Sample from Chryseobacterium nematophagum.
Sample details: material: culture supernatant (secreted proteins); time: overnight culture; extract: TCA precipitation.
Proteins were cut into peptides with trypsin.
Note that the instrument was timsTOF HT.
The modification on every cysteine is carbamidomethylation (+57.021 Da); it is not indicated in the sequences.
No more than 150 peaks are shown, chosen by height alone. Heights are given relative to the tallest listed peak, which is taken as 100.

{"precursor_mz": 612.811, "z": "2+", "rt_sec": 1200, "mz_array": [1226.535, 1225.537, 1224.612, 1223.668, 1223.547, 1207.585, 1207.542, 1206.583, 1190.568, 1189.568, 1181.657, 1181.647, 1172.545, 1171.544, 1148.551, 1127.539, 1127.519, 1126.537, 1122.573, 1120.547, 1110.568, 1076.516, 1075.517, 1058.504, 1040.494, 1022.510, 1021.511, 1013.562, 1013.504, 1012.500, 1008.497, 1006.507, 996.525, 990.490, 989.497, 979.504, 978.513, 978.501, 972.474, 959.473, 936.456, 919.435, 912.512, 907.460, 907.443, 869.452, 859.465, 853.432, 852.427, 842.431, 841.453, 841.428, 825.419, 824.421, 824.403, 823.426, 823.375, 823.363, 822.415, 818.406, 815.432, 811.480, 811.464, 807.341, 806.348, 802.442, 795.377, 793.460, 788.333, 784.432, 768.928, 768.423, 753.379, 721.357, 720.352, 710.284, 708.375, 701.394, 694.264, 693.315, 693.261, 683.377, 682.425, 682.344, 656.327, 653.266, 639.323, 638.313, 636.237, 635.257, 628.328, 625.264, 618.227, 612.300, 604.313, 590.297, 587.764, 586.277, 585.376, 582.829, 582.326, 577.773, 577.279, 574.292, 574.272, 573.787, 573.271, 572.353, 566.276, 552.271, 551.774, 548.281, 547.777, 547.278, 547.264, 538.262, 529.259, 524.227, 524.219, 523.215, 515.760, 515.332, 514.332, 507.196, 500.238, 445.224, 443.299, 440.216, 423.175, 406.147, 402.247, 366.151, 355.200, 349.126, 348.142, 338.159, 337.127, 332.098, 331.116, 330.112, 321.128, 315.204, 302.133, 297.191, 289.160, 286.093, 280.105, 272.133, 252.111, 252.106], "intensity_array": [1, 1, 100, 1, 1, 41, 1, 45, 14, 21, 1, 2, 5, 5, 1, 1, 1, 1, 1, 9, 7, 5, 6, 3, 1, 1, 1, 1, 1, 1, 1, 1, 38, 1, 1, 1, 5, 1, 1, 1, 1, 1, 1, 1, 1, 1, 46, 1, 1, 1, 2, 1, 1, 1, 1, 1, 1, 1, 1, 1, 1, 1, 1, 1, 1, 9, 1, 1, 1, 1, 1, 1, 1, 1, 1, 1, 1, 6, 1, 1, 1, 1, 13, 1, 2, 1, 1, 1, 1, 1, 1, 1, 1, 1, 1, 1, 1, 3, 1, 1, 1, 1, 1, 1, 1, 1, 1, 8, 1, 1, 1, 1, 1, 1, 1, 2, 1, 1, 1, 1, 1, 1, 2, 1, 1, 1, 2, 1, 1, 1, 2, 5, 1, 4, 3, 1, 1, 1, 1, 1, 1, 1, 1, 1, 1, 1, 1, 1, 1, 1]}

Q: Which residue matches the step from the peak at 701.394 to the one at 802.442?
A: The separation is 101.048, consistent with threonine (T) at residue mass 101.048.

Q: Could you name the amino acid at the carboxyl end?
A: Arginine, symbol R.

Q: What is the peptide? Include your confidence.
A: NNHGTEGLINR
Match probability: 0.99
Other candidates: none in contention

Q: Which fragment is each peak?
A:
  272.13 y2-17
  289.16 y2
  338.16 a3
  348.14 b3-18
  349.13 b3-17
  366.15 b3
  402.25 y3
  406.15 b4-17
  423.18 b4
  507.20 b5-17
  524.23 b5
  547.28 y10-17^2+
  547.78 y10-17^2+ isotope
  548.28 y10-17^2+ 2nd isotope
  572.35 y5
  635.26 b6-18
  636.24 b6-17
  653.27 b6
  693.26 b7-17
  694.26 b7-17 isotope
  701.39 y6
  710.28 b7
  784.43 y7-18
  795.38 a8
  802.44 y7
  806.35 b8-17
  823.38 b8
  841.45 y8-18
  859.47 y8
  919.44 b9-17
  936.46 b9
  978.51 y9-18
  996.53 y9
  1110.57 y10
  1224.61 prec

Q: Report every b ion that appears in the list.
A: b3, b4, b5, b6, b7, b8 and b9.